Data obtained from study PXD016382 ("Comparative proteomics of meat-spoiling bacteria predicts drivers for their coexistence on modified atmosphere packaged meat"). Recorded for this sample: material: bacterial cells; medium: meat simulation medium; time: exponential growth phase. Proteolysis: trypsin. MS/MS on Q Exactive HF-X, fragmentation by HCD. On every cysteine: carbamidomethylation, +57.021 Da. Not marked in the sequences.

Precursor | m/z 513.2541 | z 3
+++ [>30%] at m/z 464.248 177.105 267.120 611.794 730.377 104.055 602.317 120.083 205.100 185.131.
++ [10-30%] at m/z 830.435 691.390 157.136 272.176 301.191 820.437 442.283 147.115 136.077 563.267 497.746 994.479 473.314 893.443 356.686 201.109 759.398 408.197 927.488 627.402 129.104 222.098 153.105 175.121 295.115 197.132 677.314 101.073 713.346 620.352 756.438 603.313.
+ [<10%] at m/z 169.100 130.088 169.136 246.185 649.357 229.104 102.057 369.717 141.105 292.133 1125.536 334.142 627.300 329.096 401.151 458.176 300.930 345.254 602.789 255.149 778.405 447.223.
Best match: LAMPMSEEHSHLR
Assignment confidence: 0.99
PTMs: none; Calculated mass: 1536.7177 Da; Precursor mass error: +14.8 ppm; Cleavages seen: 7 of 12; Protein match: Phenylalanine--tRNA ligase beta subunit (pheT, A0A1D2L887); Residues: 543-555; Protein's organism: Brochothrix thermosphacta; Neutral mass: 1536.740 Da
Assignments: E immonium at 102.057 | M immonium at 104.055 | a2 at 157.136 | y1 at 175.121 | b2 at 185.131 | y10^3 at 408.197 | y8^2 at 497.746 | y9^2 at 563.267 | y10-H2O^2 at 602.789 | y10^2 at 611.794 | y5 at 649.357 | y11^2 at 677.314 | y6 at 778.405 | y8 at 994.479 | y9 at 1125.536
Further peaks fit a co-eluting peptide: MYQCGLPR, charge 2, m/z 512.75; its peaks: y2 at 272.176 | b2 at 295.115 | y4 at 442.283 | y5 at 602.317 | y6 at 730.377 | y7 at 893.443